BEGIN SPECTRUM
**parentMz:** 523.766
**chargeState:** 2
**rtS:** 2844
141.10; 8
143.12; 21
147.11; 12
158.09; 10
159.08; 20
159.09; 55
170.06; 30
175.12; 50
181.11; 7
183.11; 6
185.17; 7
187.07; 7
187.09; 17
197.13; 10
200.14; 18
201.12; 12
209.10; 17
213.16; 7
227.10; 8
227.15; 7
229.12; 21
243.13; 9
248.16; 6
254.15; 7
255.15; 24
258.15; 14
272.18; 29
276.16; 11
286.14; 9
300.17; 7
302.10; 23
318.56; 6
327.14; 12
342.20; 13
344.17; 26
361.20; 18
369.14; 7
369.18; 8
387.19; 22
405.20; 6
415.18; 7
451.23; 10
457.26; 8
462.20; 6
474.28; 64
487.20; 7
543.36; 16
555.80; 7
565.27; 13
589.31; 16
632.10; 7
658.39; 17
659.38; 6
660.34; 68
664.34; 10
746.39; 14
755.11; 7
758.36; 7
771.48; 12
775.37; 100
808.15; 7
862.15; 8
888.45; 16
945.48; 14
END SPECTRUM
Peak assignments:
175.12  y1
361.20  y2
474.28  y3
589.31  y4
660.34  y5
775.37  y6
888.45  y7
945.48  y8
159.08  b2
387.19  b4
158.09  y1-NH3
344.17  y2-NH3
457.26  y3-NH3
254.15  b3-H2O
369.18  b4-H2O
187.07  DA internal
201.12  ID-CO internal
229.12  ID internal
286.14  GID internal
302.10  DAD internal
415.18  IDAD internal
159.09  W immonium
Best candidate: TGIDADIWR
Certainty: 99%
Mods: none
Chemical formula: C46H71N13O15
Calculated monoisotopic mass: 1045.5193 Da
Matched intensity: 55%
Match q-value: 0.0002
Protein match: methionine--tRNA ligase (MMYC01_204748, A0A175W5W1)
Observed mass: 1045.517 Da
Specificity: one end was not made by the enzyme
Residues the ladder does not order: none

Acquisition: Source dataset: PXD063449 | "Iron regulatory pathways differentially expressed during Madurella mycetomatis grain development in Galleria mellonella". The sample was prepared from Madurella mycetomatis. The sample: strain: MM55; material: mycelia; treatment: iron limitation; time: 7 days; medium: iron-deplete yeast nitrogen base with glucose and glutamine, pH 6.5; extract: SDS lysate, FASP tryptic digest. Protease for the digest: trypsin. The peptide ions were fragmented by HCD; the mass spectrometer was Q Exactive.